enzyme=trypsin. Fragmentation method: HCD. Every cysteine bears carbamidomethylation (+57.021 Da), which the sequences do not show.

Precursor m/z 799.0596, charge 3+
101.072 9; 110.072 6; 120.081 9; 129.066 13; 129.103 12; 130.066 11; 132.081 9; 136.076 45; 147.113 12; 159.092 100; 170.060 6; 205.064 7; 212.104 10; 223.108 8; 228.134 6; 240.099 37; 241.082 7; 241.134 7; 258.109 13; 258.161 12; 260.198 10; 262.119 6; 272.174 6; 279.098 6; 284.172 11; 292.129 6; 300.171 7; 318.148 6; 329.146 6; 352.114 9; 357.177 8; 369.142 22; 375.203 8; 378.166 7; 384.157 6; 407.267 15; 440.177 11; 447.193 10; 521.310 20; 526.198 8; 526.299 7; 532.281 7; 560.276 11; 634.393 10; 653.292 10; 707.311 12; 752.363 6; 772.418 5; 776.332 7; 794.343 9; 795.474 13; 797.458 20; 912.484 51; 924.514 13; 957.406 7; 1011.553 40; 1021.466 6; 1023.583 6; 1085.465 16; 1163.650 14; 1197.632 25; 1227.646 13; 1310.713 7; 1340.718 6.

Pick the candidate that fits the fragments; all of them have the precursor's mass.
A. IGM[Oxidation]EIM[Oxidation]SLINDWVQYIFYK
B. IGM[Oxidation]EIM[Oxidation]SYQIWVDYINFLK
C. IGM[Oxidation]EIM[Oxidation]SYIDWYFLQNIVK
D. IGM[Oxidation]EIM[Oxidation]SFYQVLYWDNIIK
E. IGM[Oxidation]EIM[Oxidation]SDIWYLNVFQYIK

B, which is IGM[Oxidation]EIM[Oxidation]SYQIWVDYINFLK.

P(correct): 0.99
Peaks accounted for: 147.113: y1, 260.198: y2, 407.267: y3, 521.310: y4, 634.393: y5, 797.458: y6, 912.484: y7, 1011.553: y8, 1197.632: y9, 1310.713: y10, 318.148: b3, 447.193: b4, 560.276: b5, 707.311: b6, 794.343: b7, 957.406: b8, 1085.465: b9, 129.103: y1-H2O, 776.332: b7-H2O, 1021.466: b9-CH4SO, 532.281: a5, 205.064: int GM[Oxidation], 228.134: int IN, 262.119: int NF, 272.174: int IW-CO, 279.098: int DY, 292.129: int YQ, 300.171: int IW, 375.203: int INF, 378.166: int VDY, 526.198: int M[Oxidation]SYQ, 101.072: imm. Q, 120.081: imm. F, 136.076: imm. Y, 159.092: imm. W